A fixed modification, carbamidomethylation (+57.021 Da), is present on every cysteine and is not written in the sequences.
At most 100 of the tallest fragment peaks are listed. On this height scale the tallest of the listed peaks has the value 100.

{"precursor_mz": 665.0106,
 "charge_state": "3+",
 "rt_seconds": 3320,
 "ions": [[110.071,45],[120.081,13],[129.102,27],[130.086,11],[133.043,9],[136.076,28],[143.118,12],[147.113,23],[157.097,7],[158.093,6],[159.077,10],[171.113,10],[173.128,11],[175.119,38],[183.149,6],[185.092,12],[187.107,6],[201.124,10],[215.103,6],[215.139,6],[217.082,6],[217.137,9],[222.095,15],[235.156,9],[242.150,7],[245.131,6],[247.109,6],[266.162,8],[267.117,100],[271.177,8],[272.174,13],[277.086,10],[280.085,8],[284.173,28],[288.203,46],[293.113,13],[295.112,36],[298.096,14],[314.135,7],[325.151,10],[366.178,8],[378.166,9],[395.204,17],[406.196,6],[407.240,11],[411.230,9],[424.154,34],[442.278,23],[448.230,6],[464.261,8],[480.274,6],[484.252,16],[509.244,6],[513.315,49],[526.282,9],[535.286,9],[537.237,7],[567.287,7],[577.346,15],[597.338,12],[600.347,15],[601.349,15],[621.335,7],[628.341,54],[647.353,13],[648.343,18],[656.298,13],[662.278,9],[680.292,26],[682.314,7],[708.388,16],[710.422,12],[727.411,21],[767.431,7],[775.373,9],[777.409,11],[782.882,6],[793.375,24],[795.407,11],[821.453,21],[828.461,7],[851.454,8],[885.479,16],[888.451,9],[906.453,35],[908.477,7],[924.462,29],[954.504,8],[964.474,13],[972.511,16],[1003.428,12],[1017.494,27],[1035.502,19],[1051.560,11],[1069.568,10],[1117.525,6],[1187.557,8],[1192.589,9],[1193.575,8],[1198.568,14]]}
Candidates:
1. AVVHGLMSEPSGTVDAPIGR, probability 99%
Mass error: +0.1 ppm
Matched intensity: 32%
Bonds covered: 14 of 19
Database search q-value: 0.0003
Protein's organism: Dehalobacter restrictus
Measured neutral mass: 1992.010 Da
Annotated peaks: {"y1": 175.119, "y4": 442.278, "y5": 513.315, "y6": 628.341, "y7": 727.411, "y8": 828.461, "y9": 885.479, "y10": 972.511, "y11": 1069.568, "y11(2+)": 535.286, "b2": 171.113, "b4": 407.240, "b5": 464.261, "b6": 577.346, "b7": 708.388, "b9": 924.462, "y1-17": 158.093, "y10-18": 954.504, "y11-18": 1051.560, "y11-18(2+)": 526.282, "b8-18": 777.409, "b9-18": 906.453, "a2": 143.118, "internal SEP": 314.135, "immonium H": 110.071}

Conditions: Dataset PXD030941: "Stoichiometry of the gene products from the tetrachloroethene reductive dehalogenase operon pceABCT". Organism(s): Dehalobacter restrictus. Proteolytic enzyme: trypsin. Fragmentation by HCD; spectra measured on Orbitrap Exploris 480.